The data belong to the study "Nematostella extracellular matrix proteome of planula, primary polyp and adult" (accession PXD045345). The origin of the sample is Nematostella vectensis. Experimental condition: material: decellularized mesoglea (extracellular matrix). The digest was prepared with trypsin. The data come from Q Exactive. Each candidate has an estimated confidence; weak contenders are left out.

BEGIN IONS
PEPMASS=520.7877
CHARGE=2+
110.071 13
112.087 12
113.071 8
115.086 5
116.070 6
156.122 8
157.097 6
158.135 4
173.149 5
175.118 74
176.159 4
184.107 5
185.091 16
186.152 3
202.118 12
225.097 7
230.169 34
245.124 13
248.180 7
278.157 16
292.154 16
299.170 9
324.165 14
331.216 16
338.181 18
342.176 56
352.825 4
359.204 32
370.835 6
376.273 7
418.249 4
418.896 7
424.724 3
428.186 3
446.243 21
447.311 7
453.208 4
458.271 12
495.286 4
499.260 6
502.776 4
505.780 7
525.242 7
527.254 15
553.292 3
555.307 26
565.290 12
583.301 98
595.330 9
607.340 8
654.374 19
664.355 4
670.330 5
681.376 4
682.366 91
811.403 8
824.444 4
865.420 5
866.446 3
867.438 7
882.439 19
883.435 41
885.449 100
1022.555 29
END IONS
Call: (tmt)-ESHVPSR 0.80; else another sequence or form 0.20
Ions assigned:
y1	175.118
y3	359.204
y4	458.271
y5	595.330
b2	446.243
b3	583.301
b4	682.366
b6	866.446
y2-NH3	245.124
y3-NH3	342.176
b3-H2O	565.290
b4-H2O	664.355
b6-H2O 2+	424.724
a1	331.216
a2	418.249
a3	555.307
a4	654.374
internal-PS-CO	157.097
internal-PS	185.091
internal-SH	225.097
internal-SHV	324.165
H immonium	110.071
R-NH3 immonium	112.087
tag ion	230.169